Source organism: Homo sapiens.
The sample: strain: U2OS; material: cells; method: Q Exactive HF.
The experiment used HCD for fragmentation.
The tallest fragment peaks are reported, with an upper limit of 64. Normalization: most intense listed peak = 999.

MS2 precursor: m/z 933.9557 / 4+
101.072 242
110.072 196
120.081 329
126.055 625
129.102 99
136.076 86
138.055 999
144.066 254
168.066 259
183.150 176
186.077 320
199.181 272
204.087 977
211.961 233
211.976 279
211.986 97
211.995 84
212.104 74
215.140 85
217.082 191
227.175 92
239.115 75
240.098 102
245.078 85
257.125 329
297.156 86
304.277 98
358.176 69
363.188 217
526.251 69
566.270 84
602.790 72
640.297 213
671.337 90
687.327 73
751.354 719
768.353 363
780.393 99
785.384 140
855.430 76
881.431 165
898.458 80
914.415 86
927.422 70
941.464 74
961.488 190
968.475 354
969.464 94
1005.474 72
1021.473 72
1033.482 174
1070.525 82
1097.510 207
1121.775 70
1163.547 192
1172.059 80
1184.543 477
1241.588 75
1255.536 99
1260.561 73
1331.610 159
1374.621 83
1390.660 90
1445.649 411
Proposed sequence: SERLSSAK[+42.0106]TDC[+57.0215]LPVSSTAQNINFSESIQNYTDK - 0.45; else [+42.0106]-SERLSSAKTDC[+57.0215]LPVSSTAQNINFSESIQNYTDK - 0.40
Positional isomers that this scan does not fully resolve.
Taxon: Homo sapiens
Labelled peaks (top candidate):
  1184.543 y10
  1445.649 y12
  768.353 y6
  968.475 y8
  120.081 imm. F
  101.072 imm. Q
  363.188 y3
  640.297 y5
  1097.510 y9
  1163.547 y21-NH3++
  217.082 b2
  881.431 y7
  1331.610 y11
  785.384 b14-NH3++
  129.102 y1-H2O
  1390.660 b12
  136.076 imm. Y
  1172.059 y21++
  1260.561 b11-NH3
  687.327 b12-NH3++
  1021.473 y18-H2O++
  526.251 y4